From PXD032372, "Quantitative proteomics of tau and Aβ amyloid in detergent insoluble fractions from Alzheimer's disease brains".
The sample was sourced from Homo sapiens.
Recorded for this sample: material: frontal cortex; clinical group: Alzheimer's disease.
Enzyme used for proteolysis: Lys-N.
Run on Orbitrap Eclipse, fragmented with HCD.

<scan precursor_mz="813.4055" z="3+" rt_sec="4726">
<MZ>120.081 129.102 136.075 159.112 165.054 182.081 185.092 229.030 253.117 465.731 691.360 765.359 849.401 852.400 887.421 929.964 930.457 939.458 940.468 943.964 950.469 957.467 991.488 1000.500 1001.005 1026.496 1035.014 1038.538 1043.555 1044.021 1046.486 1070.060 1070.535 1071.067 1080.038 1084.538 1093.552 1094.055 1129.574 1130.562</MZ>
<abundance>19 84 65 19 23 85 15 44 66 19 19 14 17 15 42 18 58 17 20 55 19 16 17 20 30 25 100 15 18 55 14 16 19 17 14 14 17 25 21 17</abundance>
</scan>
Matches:
1) KSVTEQGAELSNEERN(deam)LLSVAY [45%]
2) KSVTEQGAELSN(deam)EERNLLSVAY [45%]
These differ only in where the modification sits.
Protein: 14-3-3 protein zeta/delta (YWHAZ, P63104)
Residues: 27-48
Measured neutral mass: 2437.195 Da
Fragment matches for the first candidate:
- Y immonium, 136.075
- y1+, 182.081
- y2+, 253.117
- b9++, 465.731
- b16++, 887.421
- b9+, 930.457
- b17++, 943.964
- b18-H2O++, 991.488
- b18++, 1000.500
- b18++ iso1, 1001.005
- b10-NH3+, 1026.496
- b19-H2O++, 1035.014
- b10+, 1043.555
- b19++, 1044.021
- b20-H2O++, 1084.538
- b20++, 1093.552
- b20++ iso1, 1094.055
- b11+, 1130.562